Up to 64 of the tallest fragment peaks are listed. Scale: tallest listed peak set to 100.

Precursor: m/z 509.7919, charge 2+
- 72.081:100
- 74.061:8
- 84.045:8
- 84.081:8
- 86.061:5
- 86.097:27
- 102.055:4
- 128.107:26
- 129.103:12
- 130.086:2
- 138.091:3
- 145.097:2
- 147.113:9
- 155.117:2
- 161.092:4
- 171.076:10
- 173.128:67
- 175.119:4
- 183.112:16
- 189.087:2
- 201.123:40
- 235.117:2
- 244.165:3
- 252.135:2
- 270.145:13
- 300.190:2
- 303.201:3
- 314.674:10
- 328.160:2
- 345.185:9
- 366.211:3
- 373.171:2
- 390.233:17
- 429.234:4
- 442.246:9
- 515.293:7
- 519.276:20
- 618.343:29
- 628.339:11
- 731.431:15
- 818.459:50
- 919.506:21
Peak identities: 147.113 [y1 +K], 303.201 [y3 +GV], 390.233 [y4 +S], 519.276 [y5 +E], 618.343 [y6 +V], 731.431 [y7 +L], 818.459 [y8 +S], 919.506 [y9 +T], 201.123 [b2 +VT], 129.103 [y1-18], 130.086 [y1-17], 183.112 [b2-18], 270.145 [b3-18], 173.128 [a2], 161.092 [int. TS-28], 171.076 [int. TS-18], 189.087 [int. TS], 300.190 [int. SLV], 373.171 [int. VESG], 429.234 [int. SLVE], 72.081 [V immonium], 74.061 [T immonium], 84.045 [E-18 immonium], 84.081 [K-17 immonium], 86.097 [L/I immonium], 102.055 [E immonium]
Peptide candidates:
  VTSLVESGVK 0.99
Mods: none; Elemental formula: C44H79N11O16; Calculated monoisotopic mass: 1017.5706 Da; Error: -1.4 ppm; Share of listed intensity explained: 83%; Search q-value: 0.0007; Measured neutral mass: 1017.569 Da; Stretches of unproven order: G8-V9

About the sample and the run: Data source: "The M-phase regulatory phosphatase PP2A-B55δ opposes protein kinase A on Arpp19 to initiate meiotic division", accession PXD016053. This sample is of Xenopus laevis origin. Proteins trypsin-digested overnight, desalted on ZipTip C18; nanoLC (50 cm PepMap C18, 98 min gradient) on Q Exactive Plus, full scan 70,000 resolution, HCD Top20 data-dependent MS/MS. Protease used: trypsin. The instrument used was Q Exactive Plus.